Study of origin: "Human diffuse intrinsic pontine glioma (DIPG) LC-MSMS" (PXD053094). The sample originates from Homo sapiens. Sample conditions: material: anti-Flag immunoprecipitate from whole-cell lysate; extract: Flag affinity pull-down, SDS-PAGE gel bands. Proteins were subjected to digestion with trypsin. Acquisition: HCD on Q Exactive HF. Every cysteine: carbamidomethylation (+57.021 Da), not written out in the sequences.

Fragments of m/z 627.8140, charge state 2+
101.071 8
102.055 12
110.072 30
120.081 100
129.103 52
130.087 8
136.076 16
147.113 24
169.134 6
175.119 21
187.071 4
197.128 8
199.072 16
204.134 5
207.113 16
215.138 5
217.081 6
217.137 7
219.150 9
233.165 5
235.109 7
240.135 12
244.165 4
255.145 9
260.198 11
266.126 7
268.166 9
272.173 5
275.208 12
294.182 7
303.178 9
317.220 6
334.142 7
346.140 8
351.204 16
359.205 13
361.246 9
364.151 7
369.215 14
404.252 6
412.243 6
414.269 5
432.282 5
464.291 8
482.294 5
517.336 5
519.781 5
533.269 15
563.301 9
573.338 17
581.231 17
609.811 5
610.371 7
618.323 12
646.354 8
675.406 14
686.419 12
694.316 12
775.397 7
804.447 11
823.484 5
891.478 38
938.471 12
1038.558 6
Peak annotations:
m/z 102.055: a1
m/z 120.081: immonium F
m/z 129.103: y1-H2O
m/z 130.087: y1-NH3
m/z 147.113: y1
m/z 199.072: b2-H2O
m/z 217.081: b2
m/z 275.208: y2
m/z 346.140: b3-H2O
m/z 364.151: b3
m/z 404.252: y3
m/z 517.336: y4
m/z 519.781: y9^2+
m/z 563.301: y10^2+
m/z 675.406: y6
m/z 804.447: y7
m/z 891.478: y8
m/z 1038.558: y9
ID: [+42.0106]-SSFSESALEKK
Posterior probability: 0.99
Modified residues: acetylation on the N-terminus
Chemical formula: C54H87N13O21
Theoretical neutral mass: 1253.6139 Da
Error: -0.4 ppm
Intensity explained: 43%
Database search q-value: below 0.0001
Species: Homo sapiens
Precursor neutral mass: 1253.613 Da
Stretches of unproven order: S6-A7